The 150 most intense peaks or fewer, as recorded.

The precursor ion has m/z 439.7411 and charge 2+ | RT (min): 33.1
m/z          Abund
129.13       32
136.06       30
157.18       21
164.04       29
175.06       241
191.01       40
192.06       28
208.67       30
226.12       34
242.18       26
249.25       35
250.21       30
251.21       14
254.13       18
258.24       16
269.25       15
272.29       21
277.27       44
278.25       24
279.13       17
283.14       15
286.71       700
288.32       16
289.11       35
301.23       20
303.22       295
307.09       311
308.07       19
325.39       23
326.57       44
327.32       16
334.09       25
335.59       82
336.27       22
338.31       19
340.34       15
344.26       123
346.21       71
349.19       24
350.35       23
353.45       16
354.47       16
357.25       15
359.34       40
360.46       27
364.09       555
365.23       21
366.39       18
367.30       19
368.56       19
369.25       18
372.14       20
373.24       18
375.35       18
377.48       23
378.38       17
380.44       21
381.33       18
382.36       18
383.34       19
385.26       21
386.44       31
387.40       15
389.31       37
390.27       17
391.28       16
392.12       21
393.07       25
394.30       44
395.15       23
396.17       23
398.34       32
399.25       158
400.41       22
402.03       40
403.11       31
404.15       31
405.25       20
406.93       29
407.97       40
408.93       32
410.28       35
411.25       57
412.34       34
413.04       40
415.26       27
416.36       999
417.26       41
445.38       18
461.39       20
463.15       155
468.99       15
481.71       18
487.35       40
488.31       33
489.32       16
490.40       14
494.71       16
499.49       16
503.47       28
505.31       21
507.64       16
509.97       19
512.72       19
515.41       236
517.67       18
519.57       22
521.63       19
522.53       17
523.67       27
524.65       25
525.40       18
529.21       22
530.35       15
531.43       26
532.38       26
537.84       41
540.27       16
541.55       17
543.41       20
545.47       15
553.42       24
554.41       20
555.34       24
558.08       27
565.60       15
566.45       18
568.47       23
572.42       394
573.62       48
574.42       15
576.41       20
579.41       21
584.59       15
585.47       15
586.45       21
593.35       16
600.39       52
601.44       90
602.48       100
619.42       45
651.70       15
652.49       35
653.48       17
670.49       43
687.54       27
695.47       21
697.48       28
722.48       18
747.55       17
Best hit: [+27.9949]-YDGVIKR (prob. 0.90)
PTMs: formylation on the N-terminus
Chemical formula: C39H63N11O12
Monoisotopic mass: 877.4658 Da
Share of listed intensity explained: 57%
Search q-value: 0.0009
Source protein: Dihydrolipoamide acetyltransferase component of pyruvate dehydrogenase complex (Dbt, F7EMY8)
Taxon: Rattus norvegicus
Order taken from the database: none
Assignments: 416.36 (y3+) | 286.71 (y5++) | 364.09 (b3+) | 572.42 (y5+) | 307.09 (b2+) | 303.22 (y2+) | 175.06 (y1+) | 515.41 (y4+) | 399.25 (y3-NH3+) | 463.15 (b4+) | 344.26 (y6++) | 417.26 (y3+ isotope) | 289.11 (b2-H2O+) | 398.34 (y3-H2O+) | 136.06 (Y immonium) | 164.04 (a1+) | 555.34 (y5-NH3+) | 400.41 (y3-NH3+ isotope) | 365.23 (b3+ isotope)

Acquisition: The material is from Rattus norvegicus. The sample: material: brain membranes; extract: affinity purified protein complexes, in-gel tryptic digest. The proteins had been digested by trypsin. MS used: LTQ Orbitrap Elite. Expect fragment mass errors of up to 0.5 m/z.